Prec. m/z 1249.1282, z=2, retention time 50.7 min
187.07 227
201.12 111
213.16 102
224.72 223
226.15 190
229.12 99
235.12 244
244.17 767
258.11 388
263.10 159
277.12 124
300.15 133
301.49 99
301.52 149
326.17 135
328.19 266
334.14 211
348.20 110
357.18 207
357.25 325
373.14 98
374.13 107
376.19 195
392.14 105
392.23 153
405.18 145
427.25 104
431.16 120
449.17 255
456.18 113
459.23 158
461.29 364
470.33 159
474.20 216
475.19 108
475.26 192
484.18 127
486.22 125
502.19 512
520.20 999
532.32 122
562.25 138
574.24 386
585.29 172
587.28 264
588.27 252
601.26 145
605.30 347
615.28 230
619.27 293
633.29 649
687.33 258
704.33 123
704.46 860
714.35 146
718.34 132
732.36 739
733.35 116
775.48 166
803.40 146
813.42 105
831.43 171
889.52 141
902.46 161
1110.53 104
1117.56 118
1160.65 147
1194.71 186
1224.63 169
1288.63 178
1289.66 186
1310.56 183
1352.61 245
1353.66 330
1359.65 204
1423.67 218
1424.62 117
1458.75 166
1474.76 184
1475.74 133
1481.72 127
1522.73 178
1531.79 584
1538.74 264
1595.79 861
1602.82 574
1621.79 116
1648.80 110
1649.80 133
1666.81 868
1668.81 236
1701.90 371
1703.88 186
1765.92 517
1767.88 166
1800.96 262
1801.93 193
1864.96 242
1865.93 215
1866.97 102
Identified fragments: 187.07 = int GE | 201.12 = int DI-CO | 213.16 = int IV | 226.15 = y2-H2O | 229.12 = int DI | 235.12 = int PH | 244.17 = y2 | 258.11 = b3 | 263.10 = int FD | 277.12 = int EF | 328.19 = int DIV | 334.14 = int GEF | 348.20 = int PHL | 357.25 = y3 | 374.13 = int EFD-H2O | 376.19 = int FDI | 392.14 = int EFD | 405.18 = b4 | 427.25 = int DIVV | 449.17 = int GEFD | 461.29 = int PHLL | 470.33 = y4 | 475.26 = int FDIV | 502.19 = b5-H2O | 520.20 = b5 | 615.28 = b6-H2O | 633.29 = b6 | 704.46 = y6 | 714.35 = b7-H2O | 732.36 = b7 | 775.48 = y7 | 813.42 = b8-H2O | 831.43 = b8 | 889.52 = y8 | 902.46 = b9 | 1160.65 = y11-CH4SO | 1224.63 = y11 | 1353.66 = y12 | 1474.76 = y14-CH4SO | 1481.72 = y13 | 1531.79 = y15-CH4SO | 1538.74 = y14 | 1595.79 = y15 | 1602.82 = y16-CH4SO | 1648.80 = y16-H2O | 1649.80 = y16-NH3 | 1666.81 = y16 | 1701.90 = y17-CH4SO | 1765.92 = y17 | 1800.96 = y18-CH4SO | 1864.96 = y18
What it could be:
  AGEFDIVVAGGQESM(ox)TNAPHLLPK	almost certain
Modifications: oxidation on M15
Chemical formula: C109H173N29O36S
Mass error: +4.0 ppm
Neutral mass: 2496.242 Da
Stretches of unproven order: A1-E3, S14-T16, P19-H20, P23-K24

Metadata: Taxonomy: Streptomyces peucetius subsp. caesius. Digestion: trypsin. For these measurements the instrument was Q Exactive HF and fragmentation was done by HCD.